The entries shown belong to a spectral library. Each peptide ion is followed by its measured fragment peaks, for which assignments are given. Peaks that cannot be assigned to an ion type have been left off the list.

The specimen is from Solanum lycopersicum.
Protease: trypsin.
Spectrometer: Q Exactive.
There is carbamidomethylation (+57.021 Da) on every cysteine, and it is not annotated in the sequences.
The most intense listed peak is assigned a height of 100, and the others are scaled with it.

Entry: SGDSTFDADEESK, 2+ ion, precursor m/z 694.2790
129.102: 35.8 "y1-18", 145.061: 34.7 "b2", 147.113: 20.8 "y1", 234.146: 27.0 "y2", 260.087: 59.4 "b3", 492.234: 25.7 "y4",
678.292: 34.0 "y6", 793.322: 64.7 "y7", 940.389: 100.0 "y8"
Match probability: 99%

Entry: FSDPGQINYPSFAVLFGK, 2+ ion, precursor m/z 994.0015
120.081: 46.1 "Imm-F", 129.103: 10.6 "y1-18", 130.086: 4.4 "y1-17", 136.076: 7.4 "Imm-Y", 147.113: 12.6 "y1", 155.081: 12.8 "int. PG",
186.123: 4.5 "y2-18", 204.135: 39.1 "y2", 213.088: 5.7 "int. DP", 283.140: 83.4 "int. PGQ", 332.124: 3.8 "b3-18", 350.137: 6.5 "b3",
351.203: 44.9 "y3", 396.225: 21.2 "int. PGQI", 398.167: 14.3 "int. DPGQ", 403.200: 7.6 "int. PSFA", 464.287: 37.6 "y4", 502.267: 15.2 "int. PSFAV",
510.268: 7.0 "int. PGQIN", 563.358: 16.5 "y5", 615.250: 5.3 "b6-17", 615.352: 16.9 "int. PSFAVL", 632.269: 26.6 "b6", 634.396: 14.5 "y6",
673.331: 20.2 "int. PGQINY", 745.358: 6.7 "b7", 810.921: 4.7 "y15-17(2+)", 819.444: 15.5 "y15(2+)", 965.545: 100.0 "y9", 1128.611: 21.6 "y10",
1242.659: 40.9 "y11", 1355.742: 25.3 "y12"
Match probability: 99%

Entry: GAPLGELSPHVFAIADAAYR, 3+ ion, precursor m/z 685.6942
110.071: 25.2 "Imm-H", 120.081: 57.9 "Imm-F", 136.076: 23.9 "Imm-Y", 175.119: 21.9 "y1", 183.150: 64.9 "int. PL-28", 211.144: 24.1 "int. PL",
219.149: 27.2 "int. VF-28", 226.119: 20.0 "b3", 235.119: 12.4 "int. PH", 237.134: 7.6 "int. HV", 243.135: 9.2 "int. EL", 247.145: 6.7 "int. VF",
312.155: 10.6 "int. ELS-18", 330.166: 11.1 "int. ELS", 397.208: 9.9 "int. PLGE", 480.257: 38.1 "y4", 595.288: 11.8 "y5", 617.326: 12.1 "y11(2+)",
665.849: 21.0 "y12(2+)", 666.333: 43.7 "y6", 695.368: 6.6 "b14(2+)", 709.369: 7.4 "y13(2+)", 779.408: 26.3 "y7", 849.928: 7.5 "y16-18(2+)",
850.440: 39.8 "y8", 858.937: 39.5 "y16(2+)", 915.477: 8.2 "y17(2+)", 915.987: 10.7 "y17(2+) M+1", 997.507: 100.0 "y9", 1040.565: 15.9 "b11-18",
1096.584: 30.5 "y10", 1330.691: 24.1 "y12"
Match probability: 99%

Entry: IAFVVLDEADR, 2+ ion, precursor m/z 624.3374
120.081: 100.0 "Imm-F", 157.133: 19.8 "a2", 175.119: 33.3 "y1", 185.129: 29.9 "b2", 219.113: 8.4 "int. AF", 219.149: 24.5 "int. FV-28",
247.145: 6.5 "int. FV", 332.198: 27.2 "b3", 490.228: 23.7 "y4", 605.252: 18.5 "y5", 718.338: 47.4 "y6", 817.404: 63.3 "y7",
916.480: 31.6 "y8", 1063.544: 29.8 "y9", 1134.570: 7.6 "y10"
Match probability: 99%